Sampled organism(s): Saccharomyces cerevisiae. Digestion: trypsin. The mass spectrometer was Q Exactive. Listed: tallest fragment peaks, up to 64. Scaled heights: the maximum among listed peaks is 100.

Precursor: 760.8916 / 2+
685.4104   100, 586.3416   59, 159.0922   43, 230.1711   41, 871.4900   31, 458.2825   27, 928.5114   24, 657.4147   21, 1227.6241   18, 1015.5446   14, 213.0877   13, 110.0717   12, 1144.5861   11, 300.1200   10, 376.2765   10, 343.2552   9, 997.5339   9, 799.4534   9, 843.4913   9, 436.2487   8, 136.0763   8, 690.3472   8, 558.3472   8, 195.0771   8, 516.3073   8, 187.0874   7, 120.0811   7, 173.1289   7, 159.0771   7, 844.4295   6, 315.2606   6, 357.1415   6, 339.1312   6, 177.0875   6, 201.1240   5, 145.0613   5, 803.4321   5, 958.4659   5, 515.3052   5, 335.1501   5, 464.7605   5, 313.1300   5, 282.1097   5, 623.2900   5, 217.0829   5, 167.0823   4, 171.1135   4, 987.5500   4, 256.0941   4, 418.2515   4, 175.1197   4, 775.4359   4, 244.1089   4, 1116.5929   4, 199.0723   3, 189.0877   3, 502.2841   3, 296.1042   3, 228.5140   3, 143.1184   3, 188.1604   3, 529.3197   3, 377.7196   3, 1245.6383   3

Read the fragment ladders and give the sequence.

With a charge of 2+, the precursor at m/z 760.8916 amounts to 1519.769 Da as a neutral molecule.

Stepping through the b ions from the N-terminus, beginning from a proton (1.007):
b1 343.2552: +342.2479 = L/I with the terminal +229.16
b2 458.2825: +115.0273 = D
b3 586.3416: +128.0591 = Q
b4 685.4104: +99.0688 = V
b5 871.4900: +186.0796 = W
b6 928.5114: +57.0214 = G
b7 1015.5446: +87.0332 = S
b8 1144.5861: +129.0415 = E
b9 1245.6383: +101.0522 = T
Final b -> MH+ less water: 257.13 = a gap that may be A + W (this step gives no order)

Reading, N- to C-terminus: (+229.16)-LDQVWGSET<gap 257.13> (unresolved stretches are given as masses). L = Leu or Ile.

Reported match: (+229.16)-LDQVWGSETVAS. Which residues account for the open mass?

Gap 257.13 -> VAS (257.138)
The whole peptide comes to 1519.772 Da, against 1519.769 measured.

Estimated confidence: confident
Interpreted peaks:
143.12: int VA-CO
145.06: int GS
159.08: y2-H2O+
159.09: Imm-W
171.11: int VA
173.13: int TV-CO
177.09: y2+
189.09: int SE-CO
199.07: int SE-H2O
201.12: int TV
217.08: int SE
230.17: tag ion
244.11: int WG
315.26: a1+
343.26: b1+
458.28: b2+
558.35: a3+
586.34: b3+
657.41: a4+
685.41: b4+
843.49: a5+
871.49: b5+
928.51: b6+
987.55: a7+
997.53: b7-H2O+
1015.54: b7+
1116.59: a8+
1144.59: b8+
1227.62: b9-H2O+
1245.64: b9+